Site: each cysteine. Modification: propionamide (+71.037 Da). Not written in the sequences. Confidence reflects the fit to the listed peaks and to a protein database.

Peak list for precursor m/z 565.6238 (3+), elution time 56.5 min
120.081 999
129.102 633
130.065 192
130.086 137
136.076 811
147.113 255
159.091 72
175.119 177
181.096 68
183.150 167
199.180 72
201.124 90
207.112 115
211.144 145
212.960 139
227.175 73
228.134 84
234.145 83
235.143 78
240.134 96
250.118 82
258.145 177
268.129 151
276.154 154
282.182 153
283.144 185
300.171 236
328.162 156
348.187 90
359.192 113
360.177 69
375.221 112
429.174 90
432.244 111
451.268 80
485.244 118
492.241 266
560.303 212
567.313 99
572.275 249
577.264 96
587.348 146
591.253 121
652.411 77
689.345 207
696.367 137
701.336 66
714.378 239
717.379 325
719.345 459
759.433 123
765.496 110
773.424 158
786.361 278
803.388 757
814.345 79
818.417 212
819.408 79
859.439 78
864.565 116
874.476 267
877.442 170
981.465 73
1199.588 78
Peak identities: y1+ 147.113 | y2+ 234.145 | y3+ 348.187 | y4+ 485.244 | y5+ 572.275 | y6+ 719.345 | y6++ 360.177 | y7+ 818.417 | y8+ 981.465 | y10+ 1199.588 | b5+ 567.313 | b6+ 714.378 | b7+ 877.442 | y1-H2O+ 129.102 | y1-NH3+ 130.086 | y6-H2O+ 701.336 | b2-H2O+ 268.129 | b6-H2O+ 696.367 | b7-H2O+ 859.439 | a2+ 258.145 | int PL-CO 183.150 | int PL 211.144 | int PLA 282.182 | imm F 120.081 | imm Y 136.076
Plausible peptides: {"[Formyl]-EKPLAFYVFSHNSK": 0.30}
Neutral mass: 1693.850 Da

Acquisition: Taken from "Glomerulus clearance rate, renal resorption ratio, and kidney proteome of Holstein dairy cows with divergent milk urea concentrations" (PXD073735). Organism of origin: Bos taurus. Sample details: strain: German Holstein; material: kidney cortex and medulla; medium: total mixed ration, 15% crude protein. The enzyme used for digestion was trypsin. MS used: Q Exactive HF.